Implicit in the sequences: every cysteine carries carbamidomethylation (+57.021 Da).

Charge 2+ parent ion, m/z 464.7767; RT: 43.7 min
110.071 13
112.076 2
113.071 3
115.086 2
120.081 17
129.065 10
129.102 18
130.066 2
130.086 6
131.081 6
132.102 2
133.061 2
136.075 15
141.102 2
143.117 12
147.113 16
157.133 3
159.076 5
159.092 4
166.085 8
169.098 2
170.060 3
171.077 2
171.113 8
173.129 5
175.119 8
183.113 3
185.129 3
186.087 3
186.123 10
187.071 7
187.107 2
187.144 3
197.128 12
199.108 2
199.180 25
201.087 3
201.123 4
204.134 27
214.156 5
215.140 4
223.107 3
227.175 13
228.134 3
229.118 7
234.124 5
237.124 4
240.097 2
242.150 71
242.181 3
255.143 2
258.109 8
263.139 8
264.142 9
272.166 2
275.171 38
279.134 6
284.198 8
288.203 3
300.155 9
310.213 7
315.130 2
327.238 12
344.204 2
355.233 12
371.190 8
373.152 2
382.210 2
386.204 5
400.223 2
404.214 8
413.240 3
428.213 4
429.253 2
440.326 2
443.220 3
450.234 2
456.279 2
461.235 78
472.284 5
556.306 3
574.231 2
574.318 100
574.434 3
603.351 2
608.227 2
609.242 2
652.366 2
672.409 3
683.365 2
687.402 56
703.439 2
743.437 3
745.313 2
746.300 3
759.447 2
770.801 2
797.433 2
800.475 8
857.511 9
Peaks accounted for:
* 147.113 = y(1)
* 204.134 = y(2)
* 275.171 = y(3)
* 404.214 = y(4)
* 461.235 = y(5)
* 574.318 = y(6)
* 687.402 = y(7)
* 344.204 = y(7)++
* 857.511 = y(9)
* 429.253 = y(9)++
* 129.065 = b(2)
* 242.150 = b(3)
* 355.233 = b(4)
* 129.102 = y(1)-H2O
* 130.086 = y(1)-NH3
* 186.123 = y(2)-H2O
* 187.107 = y(2)-NH3
* 386.204 = y(4)-H2O
* 443.220 = y(5)-H2O
* 556.306 = y(6)-H2O
* 214.156 = a(3)
* 327.238 = a(4)
* 143.117 = int. GL-CO
* 159.076 = int. GE-CO
* 171.113 = int. GL
* 187.071 = int. GE
* 199.180 = int. LL-CO
* 201.087 = int. EA
* 227.175 = int. LL
* 240.097 = int. GEA-H2O
* 258.109 = int. GEA
* 284.198 = int. GLL
* 300.155 = int. LGE
* 315.130 = int. GEAG
* 371.190 = int. LGEA
* 413.240 = int. LLGE
Ranked matches:
1. AGLLLGEAGK (confidence 99%)
Mods: none
Formula: C41H73N11O13
Monoisotopic mass: 927.5389 Da
Mass error: -0.1 ppm
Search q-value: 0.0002
Organism: Homo sapiens
Order not shown by the fragments: none

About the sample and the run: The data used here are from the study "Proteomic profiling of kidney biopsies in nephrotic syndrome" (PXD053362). Species of origin: Homo sapiens. Kidney biopsies from children and adults with idiopathic nephrotic syndrome, classified as minimal change disease or focal segmental glomerulosclerosis across three age groups, were laser-microdissected into glomeruli and tubulointerstitium and analysed by label-free proteomics. The aim was to find proteomic patterns related to histological pattern and age. The sample: material: laser-microdissected kidney biopsy tissue (FFPE); clinical group: idiopathic nephrotic syndrome. Digestion was done with trypsin. The instrument in this experiment was Orbitrap Exploris 480; ions were fragmented by HCD.